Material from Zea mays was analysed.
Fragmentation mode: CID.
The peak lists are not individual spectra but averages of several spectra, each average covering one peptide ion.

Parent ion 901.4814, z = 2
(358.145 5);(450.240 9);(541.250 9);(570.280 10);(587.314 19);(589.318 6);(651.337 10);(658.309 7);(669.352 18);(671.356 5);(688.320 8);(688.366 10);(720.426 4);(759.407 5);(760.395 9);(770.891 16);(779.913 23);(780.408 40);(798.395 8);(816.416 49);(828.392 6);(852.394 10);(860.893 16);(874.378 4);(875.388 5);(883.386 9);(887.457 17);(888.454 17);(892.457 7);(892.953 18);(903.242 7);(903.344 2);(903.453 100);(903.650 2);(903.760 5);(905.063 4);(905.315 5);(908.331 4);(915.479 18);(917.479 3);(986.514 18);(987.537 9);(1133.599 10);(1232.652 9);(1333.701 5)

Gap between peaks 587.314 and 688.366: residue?
The match is threonine (T): gap 101.052, residue mass 101.048.

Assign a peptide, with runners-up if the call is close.
KDPQTVFVAGATGQAGVR
Assignment confidence: 0.99
Could also be: nothing close

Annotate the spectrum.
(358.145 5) [unassigned];(450.240 9) [unassigned];(541.250 9) [unassigned];(570.280 10) [b(5)];(587.314 19) [y(6)];(589.318 6) [unassigned];(651.337 10) [b(6)-H2O];(658.309 7) [unassigned];(669.352 18) [b(6)];(671.356 5) [unassigned];(688.320 8) [unassigned];(688.366 10) [y(7)];(720.426 4) [unassigned];(759.407 5) [y(8)];(760.395 9) [unassigned];(770.891 16) [y(16)-H2O^2];(779.913 23) [y(16)^2];(780.408 40) [y(16)^2+i];(798.395 8) [b(7)-H2O];(816.416 49) [b(7)];(828.392 6) [unassigned];(852.394 10) [unassigned];(860.893 16) [unassigned];(874.378 4) [unassigned];(875.388 5) [unassigned];(883.386 9) [unassigned];(887.457 17) [y(10)];(888.454 17) [y(10)+i];(892.457 7) [prec-H2O^2];(892.953 18) [prec-NH3^2];(903.242 7) [unassigned];(903.344 2) [unassigned];(903.453 100) [unassigned];(903.650 2) [unassigned];(903.760 5) [unassigned];(905.063 4) [unassigned];(905.315 5) [unassigned];(908.331 4) [unassigned];(915.479 18) [b(8)];(917.479 3) [unassigned];(986.514 18) [b(9)];(987.537 9) [unassigned];(1133.599 10) [y(12)];(1232.652 9) [y(13)];(1333.701 5) [y(14)]

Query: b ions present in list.
b5, b6, b7, b8 and b9.

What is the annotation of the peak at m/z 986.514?
m/z 986.514 is assigned as b(9), that is, the first 9 residues (KDPQTVFVA), charge 1+.

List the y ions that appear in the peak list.
y6, y7, y8, y10, y12, y13, y14 and y16.